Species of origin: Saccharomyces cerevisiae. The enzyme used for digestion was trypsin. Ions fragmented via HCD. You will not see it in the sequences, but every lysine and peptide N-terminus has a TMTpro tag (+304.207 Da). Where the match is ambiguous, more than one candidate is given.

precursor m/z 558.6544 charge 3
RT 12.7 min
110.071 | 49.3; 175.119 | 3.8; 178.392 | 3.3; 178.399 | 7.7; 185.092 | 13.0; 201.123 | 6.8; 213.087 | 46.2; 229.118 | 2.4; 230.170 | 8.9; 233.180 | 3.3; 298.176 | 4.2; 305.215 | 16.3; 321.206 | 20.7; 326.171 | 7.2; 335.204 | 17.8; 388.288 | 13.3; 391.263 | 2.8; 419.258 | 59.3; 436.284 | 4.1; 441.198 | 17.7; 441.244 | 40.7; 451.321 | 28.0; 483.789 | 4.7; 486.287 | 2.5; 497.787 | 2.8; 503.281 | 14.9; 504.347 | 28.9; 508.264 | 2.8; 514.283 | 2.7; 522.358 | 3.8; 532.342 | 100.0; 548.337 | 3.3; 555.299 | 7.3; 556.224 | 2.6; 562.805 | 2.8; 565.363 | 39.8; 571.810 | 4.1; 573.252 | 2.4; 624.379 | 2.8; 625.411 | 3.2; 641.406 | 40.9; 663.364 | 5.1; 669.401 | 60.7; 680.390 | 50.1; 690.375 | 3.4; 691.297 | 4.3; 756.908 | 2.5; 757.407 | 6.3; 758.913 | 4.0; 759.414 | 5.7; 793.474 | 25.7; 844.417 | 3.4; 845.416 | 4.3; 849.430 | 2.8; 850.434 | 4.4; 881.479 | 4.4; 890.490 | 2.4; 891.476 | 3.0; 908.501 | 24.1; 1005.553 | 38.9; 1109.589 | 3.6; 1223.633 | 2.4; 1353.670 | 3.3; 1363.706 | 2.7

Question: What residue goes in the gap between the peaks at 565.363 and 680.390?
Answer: The step is 115.027; aspartate (D) has residue mass 115.027 and matches it.

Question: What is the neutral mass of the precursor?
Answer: Neutral mass: 1672.941 Da; formula: (m/z − 1.00728) × 3.

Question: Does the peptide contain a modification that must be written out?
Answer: No modifications to list.

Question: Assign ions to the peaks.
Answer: y1 at 451.321 | y2 at 565.363 | y3 at 680.390 | y4 at 793.474 | y5 at 908.501 | y6 at 1005.553 | y6²⁺ at 503.281 | y7²⁺ at 571.810 | b1 at 419.258 | b2 at 532.342 | b3 at 669.401 | b3²⁺ at 335.204 | b5 at 881.479 | b5²⁺ at 441.244 | b6²⁺ at 497.787 | b7 at 1109.589 | b7²⁺ at 555.299 | b8 at 1223.633 | y2-NH3 at 548.337 | y3-NH3 at 663.364 | y5-H2O at 890.490 | y5-NH3 at 891.476 | y7-H2O²⁺ at 562.805 | a1 at 391.263 | a2 at 504.347 | a3 at 641.406 | internal-PD-CO at 185.092 | internal-DI-CO at 201.123 | internal-PD at 213.087 | internal-DI at 229.118 | internal-PDI at 326.171 | internal-PDID at 441.198 | imm. H at 110.071 | intact tag at 305.215

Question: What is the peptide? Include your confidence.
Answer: NLHPDIDNK, 99%

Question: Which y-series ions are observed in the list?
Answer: y1, y2, y3, y4, y5, y6 and y7.